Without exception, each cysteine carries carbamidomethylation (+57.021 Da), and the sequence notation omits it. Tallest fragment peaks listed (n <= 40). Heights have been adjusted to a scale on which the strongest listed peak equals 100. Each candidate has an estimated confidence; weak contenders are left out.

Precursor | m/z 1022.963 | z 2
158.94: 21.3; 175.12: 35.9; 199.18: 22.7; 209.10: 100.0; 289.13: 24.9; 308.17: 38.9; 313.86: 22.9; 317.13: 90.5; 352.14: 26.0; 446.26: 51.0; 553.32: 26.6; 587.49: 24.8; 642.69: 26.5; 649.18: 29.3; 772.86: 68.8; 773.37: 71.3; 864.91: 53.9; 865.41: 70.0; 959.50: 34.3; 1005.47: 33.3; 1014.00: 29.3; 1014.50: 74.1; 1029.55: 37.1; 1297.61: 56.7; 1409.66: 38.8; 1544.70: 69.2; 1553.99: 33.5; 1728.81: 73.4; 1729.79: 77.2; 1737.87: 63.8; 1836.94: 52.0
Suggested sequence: CGVPSPECESFLEHLQR
Est. probability: 90%
Calculated monoisotopic mass: 2043.9142 Da
Matched intensity: 42%
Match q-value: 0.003
Protein: Retbindin (RTBDN, Q9BSG5)
Residues: 79-95
Species: Homo sapiens
Residues the ladder does not order: C1-V3, P4-S5, P6-E9, S10-E13, H14-Q16
Assigned peaks:
175.12: y1
289.13: a3
317.13: b3
553.32: y4
772.86: y12(2+)
773.37: y12(2+)+i
864.91: y14(2+)
865.41: y14(2+)+i
1029.55: y8
1544.70: y12
1728.81: y14

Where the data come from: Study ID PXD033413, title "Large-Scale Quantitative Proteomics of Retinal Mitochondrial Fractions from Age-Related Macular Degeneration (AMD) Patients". Species sampled: Homo sapiens. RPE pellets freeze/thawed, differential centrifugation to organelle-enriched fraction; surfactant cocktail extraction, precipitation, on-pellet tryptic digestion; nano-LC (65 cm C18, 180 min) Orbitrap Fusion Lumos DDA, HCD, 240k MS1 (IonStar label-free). Recorded for this sample: material: retinal pigment epithelium, organelle-enriched fraction; clinical group: early AMD (Minnesota Grading System stage 2). The digesting enzyme was trypsin. Acquisition was done on Orbitrap Fusion Lumos.